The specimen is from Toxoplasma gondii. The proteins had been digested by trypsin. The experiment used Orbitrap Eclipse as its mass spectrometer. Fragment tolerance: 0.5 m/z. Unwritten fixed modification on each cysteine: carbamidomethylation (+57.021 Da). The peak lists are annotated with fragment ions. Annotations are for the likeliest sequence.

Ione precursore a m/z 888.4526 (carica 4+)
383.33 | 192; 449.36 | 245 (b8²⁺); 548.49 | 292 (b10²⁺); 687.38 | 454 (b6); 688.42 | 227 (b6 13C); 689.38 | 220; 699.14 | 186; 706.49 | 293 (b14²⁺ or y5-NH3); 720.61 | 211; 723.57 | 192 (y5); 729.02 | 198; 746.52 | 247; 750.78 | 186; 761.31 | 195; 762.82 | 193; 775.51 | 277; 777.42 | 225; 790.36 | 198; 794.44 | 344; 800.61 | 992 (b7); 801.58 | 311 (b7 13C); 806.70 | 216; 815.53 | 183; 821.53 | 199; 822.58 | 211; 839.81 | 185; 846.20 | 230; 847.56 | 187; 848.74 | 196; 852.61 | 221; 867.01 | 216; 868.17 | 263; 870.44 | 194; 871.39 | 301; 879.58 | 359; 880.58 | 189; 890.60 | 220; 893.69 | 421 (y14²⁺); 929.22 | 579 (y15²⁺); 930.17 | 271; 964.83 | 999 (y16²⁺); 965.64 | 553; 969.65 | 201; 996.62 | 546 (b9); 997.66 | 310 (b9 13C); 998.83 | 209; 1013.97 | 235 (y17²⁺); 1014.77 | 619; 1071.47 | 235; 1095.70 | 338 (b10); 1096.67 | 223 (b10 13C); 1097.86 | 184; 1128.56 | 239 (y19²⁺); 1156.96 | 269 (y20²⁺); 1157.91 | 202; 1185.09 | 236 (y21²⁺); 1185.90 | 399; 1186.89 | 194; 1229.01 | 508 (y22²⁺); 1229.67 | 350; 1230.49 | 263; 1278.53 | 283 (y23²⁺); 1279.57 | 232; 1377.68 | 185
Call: RGTEQDLPVVSGGDLVAAAEFHQLHSLCFLQR, probable
Chemical formula: C155H244N46O48S; Error: +0.7 ppm; Intensity explained: 44%; Bonds covered: 13 of 31; Measured neutral mass: 3549.781 Da; Residues the ladder does not order: R1-D6, D14-L15, A19-L27, C28-R32